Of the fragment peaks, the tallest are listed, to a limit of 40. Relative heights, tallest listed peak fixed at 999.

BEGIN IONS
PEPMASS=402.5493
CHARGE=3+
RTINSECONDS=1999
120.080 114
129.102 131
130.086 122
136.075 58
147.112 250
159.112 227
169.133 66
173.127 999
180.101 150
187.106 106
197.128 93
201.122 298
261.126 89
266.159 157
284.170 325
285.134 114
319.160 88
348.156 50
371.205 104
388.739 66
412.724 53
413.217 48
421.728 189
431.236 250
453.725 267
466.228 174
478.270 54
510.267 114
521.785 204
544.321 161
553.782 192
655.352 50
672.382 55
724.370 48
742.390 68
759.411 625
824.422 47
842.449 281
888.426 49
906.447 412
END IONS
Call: VSLM[+15.9949]SQLFHK
Reliability: confident, 99%
PTMs: oxidation on M4
Chemical formula: C54H88N14O15S
Error: -1.1 ppm
Protein: Zygote defective protein 9 (zyg-9, G5EEM5)
Residues: 650-659
Precursor neutral mass: 1204.626 Da
Residues whose order the peaks leave open: none
Fragment ions: [(147.112, "y(1)"), (284.170, "y(2)"), (431.236, "y(3)"), (544.321, "y(4)"), (672.382, "y(5)"), (759.411, "y(6)"), (906.447, "y(7)"), (453.725, "y(7)^2"), (510.267, "y(8)^2"), (553.782, "y(9)^2"), (187.106, "b(2)"), (129.102, "y(1)-H2O"), (130.086, "y(1)-NH3"), (266.159, "y(2)-H2O"), (655.352, "y(5)-NH3"), (742.390, "y(6)-NH3"), (371.205, "y(6)-H2O^2"), (842.449, "y(7)-CH4SO"), (888.426, "y(7)-H2O"), (421.728, "y(7)-CH4SO^2"), (478.270, "y(8)-CH4SO^2"), (521.785, "y(9)-CH4SO^2"), (159.112, "a(2)"), (173.127, "int. SL-CO"), (201.122, "int. SL"), (261.126, "int. LM[+15.9949]"), (285.134, "int. FH"), (348.156, "int. SLM[+15.9949]"), (120.080, "F immonium")]

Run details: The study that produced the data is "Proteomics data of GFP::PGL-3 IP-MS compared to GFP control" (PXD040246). The sample analysed here came from Caenorhabditis elegans. Experimental condition: material: embryos; treatment: heat stress (26 °C); extract: GFP-Trap immunoprecipitation. The sample was digested using trypsin. Acquired on Orbitrap Exploris 480 with HCD.